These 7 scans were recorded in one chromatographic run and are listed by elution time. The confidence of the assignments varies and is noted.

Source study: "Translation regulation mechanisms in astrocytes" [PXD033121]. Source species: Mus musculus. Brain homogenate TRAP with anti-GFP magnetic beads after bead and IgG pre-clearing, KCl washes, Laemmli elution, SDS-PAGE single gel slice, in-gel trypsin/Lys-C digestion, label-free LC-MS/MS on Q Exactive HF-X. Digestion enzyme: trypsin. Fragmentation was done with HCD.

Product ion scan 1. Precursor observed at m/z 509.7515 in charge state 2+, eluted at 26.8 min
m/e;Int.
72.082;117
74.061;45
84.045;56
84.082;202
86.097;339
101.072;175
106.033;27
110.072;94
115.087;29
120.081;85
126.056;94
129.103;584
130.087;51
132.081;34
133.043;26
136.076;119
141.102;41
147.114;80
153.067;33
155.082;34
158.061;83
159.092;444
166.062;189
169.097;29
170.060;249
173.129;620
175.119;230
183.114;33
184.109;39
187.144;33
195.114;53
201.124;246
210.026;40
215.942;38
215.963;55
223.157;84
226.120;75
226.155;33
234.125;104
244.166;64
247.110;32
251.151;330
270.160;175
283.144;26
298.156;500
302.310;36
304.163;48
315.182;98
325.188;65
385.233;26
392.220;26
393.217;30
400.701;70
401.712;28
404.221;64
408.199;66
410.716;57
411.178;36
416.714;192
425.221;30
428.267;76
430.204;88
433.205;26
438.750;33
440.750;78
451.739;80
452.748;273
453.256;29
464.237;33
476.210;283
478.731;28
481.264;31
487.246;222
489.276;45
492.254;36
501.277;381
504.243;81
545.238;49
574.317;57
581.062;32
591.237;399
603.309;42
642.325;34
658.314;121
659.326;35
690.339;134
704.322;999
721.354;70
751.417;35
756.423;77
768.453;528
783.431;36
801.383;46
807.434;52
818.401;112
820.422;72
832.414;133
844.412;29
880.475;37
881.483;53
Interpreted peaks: 84.045 imm(E-H2O), 84.082 imm(K-NH3), 86.097 imm(L/I), 159.092 imm(W), 175.119 y1, 298.156 b2-NH3, 304.163 y2, 315.182 b2, 408.199 y7-NH3++, 416.714 y7++, 428.267 b3, 476.210 y4, 591.237 y5, 704.322 y6, 832.414 y7
Proposed peptides:
  WKIDGS[Formyl]ER, probability 0.90
Formula: C44H67N13O15 | Precursor mass error: +0.5 ppm | Share of listed intensity explained: 34% | Backbone bonds with an ion: 6 of 7 | Neutral mass: 1017.488 Da

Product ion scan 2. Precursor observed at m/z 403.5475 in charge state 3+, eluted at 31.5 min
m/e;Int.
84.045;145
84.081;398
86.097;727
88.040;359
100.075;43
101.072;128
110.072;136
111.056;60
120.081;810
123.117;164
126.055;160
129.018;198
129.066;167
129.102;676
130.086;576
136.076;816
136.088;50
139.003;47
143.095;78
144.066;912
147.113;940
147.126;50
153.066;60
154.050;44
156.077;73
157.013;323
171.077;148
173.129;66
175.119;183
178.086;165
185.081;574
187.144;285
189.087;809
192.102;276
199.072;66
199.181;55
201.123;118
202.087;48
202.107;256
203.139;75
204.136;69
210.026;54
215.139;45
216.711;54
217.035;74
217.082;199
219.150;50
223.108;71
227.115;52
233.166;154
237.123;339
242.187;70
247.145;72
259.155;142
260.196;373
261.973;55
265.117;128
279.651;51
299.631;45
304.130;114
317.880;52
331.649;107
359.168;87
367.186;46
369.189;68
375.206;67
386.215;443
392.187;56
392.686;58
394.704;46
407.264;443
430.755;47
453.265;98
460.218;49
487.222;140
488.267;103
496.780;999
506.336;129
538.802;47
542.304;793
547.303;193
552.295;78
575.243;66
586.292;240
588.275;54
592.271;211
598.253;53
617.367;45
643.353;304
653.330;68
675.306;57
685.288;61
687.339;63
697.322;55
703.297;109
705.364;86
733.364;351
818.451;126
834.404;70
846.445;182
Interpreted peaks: 84.045 imm(Q-NH3), 84.081 imm(K-NH3), 86.097 imm(L/I), 88.040 a1, 101.072 imm(Q), 120.081 imm(F), 129.102 y1-H2O, 130.086 y1-NH3, 147.113 y1, 189.087 a2, 199.072 b2-H2O, 204.136 y3++, 217.082 b2, 242.187 y2-H2O, 260.196 y2, 359.168 int. SRN[Deamidated], 375.206 int. QVF, 392.686 b7-H2O++, 407.264 y3, 453.265 y7++, 460.218 b4, 488.267 y8-NH3++, 496.780 y8++, 506.336 y4, 547.303 y9++, 575.243 b5, 617.367 y5-NH3, 675.306 a6, 685.288 b6-H2O, 703.297 b6
Proposed peptides:
  DTSRN[Deamidated]QVFLK, probability 0.90
  DTSRNQ[Deamidated]VFLK, probability 0.05
Formula: C52H85N15O18 | Precursor mass error: +0.8 ppm | Share of listed intensity explained: 45% | Backbone bonds with an ion: 9 of 9 | Protein: Immunoglobulin heavy variable V8-12 (Ighv8-12, A0A0G2JDE1) | Location: 93-102 | Taxon: Mus musculus | Neutral mass: 1207.621 Da

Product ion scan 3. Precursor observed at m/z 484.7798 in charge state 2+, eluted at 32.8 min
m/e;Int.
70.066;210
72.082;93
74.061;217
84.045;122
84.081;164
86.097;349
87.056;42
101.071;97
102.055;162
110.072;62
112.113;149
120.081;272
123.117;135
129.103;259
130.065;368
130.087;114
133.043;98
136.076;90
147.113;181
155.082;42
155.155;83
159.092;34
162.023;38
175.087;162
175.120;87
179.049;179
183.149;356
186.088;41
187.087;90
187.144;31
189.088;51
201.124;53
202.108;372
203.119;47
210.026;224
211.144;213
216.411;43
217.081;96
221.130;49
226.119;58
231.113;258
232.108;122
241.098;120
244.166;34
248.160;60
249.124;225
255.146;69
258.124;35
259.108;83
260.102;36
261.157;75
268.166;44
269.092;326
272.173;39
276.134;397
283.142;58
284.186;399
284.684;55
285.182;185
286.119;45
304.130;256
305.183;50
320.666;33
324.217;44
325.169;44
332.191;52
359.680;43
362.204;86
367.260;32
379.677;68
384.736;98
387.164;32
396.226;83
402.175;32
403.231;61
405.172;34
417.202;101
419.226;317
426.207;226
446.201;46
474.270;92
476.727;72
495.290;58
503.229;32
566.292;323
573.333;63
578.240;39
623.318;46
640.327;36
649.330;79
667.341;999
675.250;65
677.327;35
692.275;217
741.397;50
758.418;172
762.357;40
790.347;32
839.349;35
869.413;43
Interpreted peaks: 72.082 imm(V), 84.045 imm(Q-NH3), 84.081 imm(K-NH3), 86.097 imm(L/I), 87.056 imm(N), 101.071 imm(Q), 112.113 a1, 129.103 y1-H2O, 130.087 y1-NH3, 147.113 y1, 183.149 a2, 211.144 b2, 261.157 y2, 268.166 b3, 332.191 y3, 396.226 b4, 403.231 y4, 474.270 y5, 495.290 b5, 573.333 y6, 741.397 y8-NH3, 758.418 y8
Proposed peptides:
  [Delta:H(2)C(2)]-IAGQVAAANK, probability 0.70
  none of these, probability 0.30
Neutral mass: 967.545 Da

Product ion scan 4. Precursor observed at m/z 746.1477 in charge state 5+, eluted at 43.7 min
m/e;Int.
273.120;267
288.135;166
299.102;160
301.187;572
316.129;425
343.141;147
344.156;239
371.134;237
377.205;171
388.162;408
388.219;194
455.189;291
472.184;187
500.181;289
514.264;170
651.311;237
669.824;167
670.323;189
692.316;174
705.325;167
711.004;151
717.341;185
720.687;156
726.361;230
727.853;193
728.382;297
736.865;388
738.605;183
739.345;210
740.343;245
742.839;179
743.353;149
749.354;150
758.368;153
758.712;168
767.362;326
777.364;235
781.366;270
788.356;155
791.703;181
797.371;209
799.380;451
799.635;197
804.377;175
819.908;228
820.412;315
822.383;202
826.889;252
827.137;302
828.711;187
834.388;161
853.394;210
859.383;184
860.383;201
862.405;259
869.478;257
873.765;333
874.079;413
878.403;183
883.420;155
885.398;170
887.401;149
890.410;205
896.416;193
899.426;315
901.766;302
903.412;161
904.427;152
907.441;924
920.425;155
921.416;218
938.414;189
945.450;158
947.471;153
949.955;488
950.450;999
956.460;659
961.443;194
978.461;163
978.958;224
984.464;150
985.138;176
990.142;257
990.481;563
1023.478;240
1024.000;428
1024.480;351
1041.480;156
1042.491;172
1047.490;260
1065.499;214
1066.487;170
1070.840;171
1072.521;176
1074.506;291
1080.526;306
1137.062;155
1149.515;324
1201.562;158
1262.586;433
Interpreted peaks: 273.120 int. GNT, 301.187 y3, 344.156 int. AGNT, 371.134 b3-NH3, 388.162 b3, 388.219 y4, 500.181 b4-NH3, 720.687 y19+++, 727.853 y13-H2O++, 736.865 y13++, 820.412 y22+++, 873.765 y23+++, 907.441 y24+++, 947.471 y17++, 956.460 y25+++, 990.142 y26+++, 990.481 y26+++ isotope, 1070.840 y29+++, 1080.526 y19++, 1137.062 y20++
Proposed peptides:
  SNWEAGNTFTC[Carbamidomethyl]SVLHEGLHNHHTEKS[Formyl]LSHSPGK, probability 0.10
  SNWEAGNTFTC[Carbamidomethyl]SVLHEGLHNHHTEKSLS[Formyl]HSPGK, probability 0.10
  SNWEAGNTFTC[Carbamidomethyl]SVLHEGLHNHHT[Formyl]EKSLSHSPGK, probability 0.05
  none of these, probability 0.75
Neutral mass: 3725.702 Da

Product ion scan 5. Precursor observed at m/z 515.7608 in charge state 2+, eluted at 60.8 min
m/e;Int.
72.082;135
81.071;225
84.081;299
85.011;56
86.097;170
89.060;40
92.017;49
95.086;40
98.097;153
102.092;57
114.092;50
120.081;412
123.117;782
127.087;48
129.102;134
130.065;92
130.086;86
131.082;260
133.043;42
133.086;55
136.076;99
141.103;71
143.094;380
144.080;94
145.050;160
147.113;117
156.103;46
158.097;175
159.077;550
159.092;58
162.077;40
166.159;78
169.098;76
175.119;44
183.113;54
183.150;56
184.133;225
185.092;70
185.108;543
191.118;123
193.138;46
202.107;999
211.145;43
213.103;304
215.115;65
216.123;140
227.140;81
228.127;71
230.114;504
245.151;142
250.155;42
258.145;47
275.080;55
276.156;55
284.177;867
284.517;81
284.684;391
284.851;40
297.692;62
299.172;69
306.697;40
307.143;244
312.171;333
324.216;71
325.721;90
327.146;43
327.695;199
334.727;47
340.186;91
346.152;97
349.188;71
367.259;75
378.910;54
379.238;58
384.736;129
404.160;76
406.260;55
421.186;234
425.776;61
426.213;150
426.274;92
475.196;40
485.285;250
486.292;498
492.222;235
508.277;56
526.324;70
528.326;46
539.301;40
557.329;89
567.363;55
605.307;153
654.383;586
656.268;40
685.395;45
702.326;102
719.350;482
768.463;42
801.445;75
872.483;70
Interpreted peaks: 72.082 imm(V), 84.081 imm(K-NH3), 86.097 imm(L/I), 98.097 a1, 129.102 y1-H2O, 130.086 y1-NH3, 133.043 imm(C(cam)), 147.113 y1, 159.092 imm(W), 284.177 a2, 299.172 int. NLA, 307.143 y2, 312.171 b2, 404.160 y3-NH3, 421.186 y3, 426.213 b3, 475.196 y4-NH3, 492.222 y4, 539.301 b4, 605.307 y5, 702.326 y6-NH3, 719.350 y6
Proposed peptides:
  [Delta:H(2)C(2)]-VWNLANC[Carbamidomethyl]K, probability 0.80
  none of these, probability 0.20
Neutral mass: 1029.507 Da

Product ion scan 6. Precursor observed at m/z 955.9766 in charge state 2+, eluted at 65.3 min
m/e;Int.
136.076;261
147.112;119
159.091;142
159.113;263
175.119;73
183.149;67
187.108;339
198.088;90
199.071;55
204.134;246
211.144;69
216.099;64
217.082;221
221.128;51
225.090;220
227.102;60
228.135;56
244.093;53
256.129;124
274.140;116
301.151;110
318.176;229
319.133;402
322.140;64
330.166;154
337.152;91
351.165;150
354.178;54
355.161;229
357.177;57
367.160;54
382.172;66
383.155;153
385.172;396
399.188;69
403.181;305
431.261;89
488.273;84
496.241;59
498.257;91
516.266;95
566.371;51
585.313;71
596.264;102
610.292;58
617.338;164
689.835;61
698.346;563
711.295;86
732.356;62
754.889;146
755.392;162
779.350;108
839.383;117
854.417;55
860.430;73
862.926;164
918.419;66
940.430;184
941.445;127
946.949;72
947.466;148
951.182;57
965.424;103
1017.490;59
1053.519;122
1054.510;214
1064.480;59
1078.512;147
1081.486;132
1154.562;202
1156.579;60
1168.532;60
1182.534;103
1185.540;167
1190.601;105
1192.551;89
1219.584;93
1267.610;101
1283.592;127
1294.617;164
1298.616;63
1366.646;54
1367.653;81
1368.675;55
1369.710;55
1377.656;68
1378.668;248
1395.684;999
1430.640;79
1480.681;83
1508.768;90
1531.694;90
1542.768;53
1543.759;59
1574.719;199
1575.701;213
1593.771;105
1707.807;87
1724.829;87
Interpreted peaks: 147.112 y1, 159.091 imm(W), 159.113 a2, 183.149 int. LP-CO, 187.108 b2, 199.071 int. SE-H2O, 204.134 y2, 211.144 int. LP, 216.099 int. QD-CO, 217.082 int. SE, 228.135 int. LN, 244.093 int. QD, 256.129 b3-H2O, 274.140 b3, 301.151 y3-NH3, 318.176 y3, 330.166 int. SEL, 385.172 b4-H2O, 403.181 b4, 431.261 y4, 488.273 a5, 498.257 b5-H2O, 516.266 b5, 617.338 y5, 689.835 y11-NH3++, 698.346 y11++, 732.356 y6, 754.889 y12++, 755.392 y12++ isotope, 779.350 int. PIMH[Carbamidomethyl]QD, 854.417 b14++, 860.430 y7, 862.926 y14++, 947.466 precursor-NH3++, 1054.510 y8, 1168.532 y9-NH3, 1185.540 y9, 1294.617 b11, 1298.616 y10, 1377.656 y11-H2O, 1378.668 y11-NH3, 1395.684 y11, 1480.681 b12, 1508.768 y12, 1593.771 b13, 1707.807 b14, 1724.829 y14
Proposed peptides:
  SVSELPIMH[Carbamidomethyl]QDWLNGK, probability 0.85
  none of these, probability 0.15
Formula: C84H131N23O26S | Precursor mass error: +1.6 ppm | Share of listed intensity explained: 58% | Backbone bonds with an ion: 14 of 15 | Neutral mass: 1909.939 Da

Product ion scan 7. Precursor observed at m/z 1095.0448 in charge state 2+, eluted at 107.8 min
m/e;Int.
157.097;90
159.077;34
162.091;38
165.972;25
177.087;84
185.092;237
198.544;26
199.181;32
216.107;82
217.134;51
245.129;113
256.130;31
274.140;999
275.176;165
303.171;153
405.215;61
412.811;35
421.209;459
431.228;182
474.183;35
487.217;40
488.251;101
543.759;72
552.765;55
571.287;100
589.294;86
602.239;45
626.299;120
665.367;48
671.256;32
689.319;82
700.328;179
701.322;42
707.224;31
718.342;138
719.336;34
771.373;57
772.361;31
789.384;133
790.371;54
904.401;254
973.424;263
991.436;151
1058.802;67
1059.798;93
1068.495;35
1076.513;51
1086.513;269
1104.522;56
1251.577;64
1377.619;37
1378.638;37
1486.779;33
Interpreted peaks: 157.097 int. PS-CO, 159.077 y2-H2O, 177.087 y2, 185.092 int. PS, 217.134 int. FP-CO, 245.129 int. FP, 256.130 y3-H2O, 274.140 y3, 275.176 a2, 303.171 b2, 405.215 int. IFSG, 421.209 y4, 431.228 b3, 488.251 b4, 571.287 b5-H2O, 589.294 b5, 700.328 b6-H2O, 701.322 b6-NH3, 718.342 b6, 771.373 b7-H2O, 789.384 b7, 904.401 b8, 973.424 b9-H2O, 991.436 b9, 1104.522 b10
Proposed peptides:
  [Delta:H(2)C(2)]-IYQGTEADSIFSGFLIFPSA, probability 0.90
Precursor mass error: +1.0 ppm | Share of listed intensity explained: 72% | Backbone bonds with an ion: 12 of 19 | Protein: Complement C1q subcomponent subunit A (C1qa, P98086) | Location: 226-245 | Taxon: Mus musculus | Neutral mass: 2188.075 Da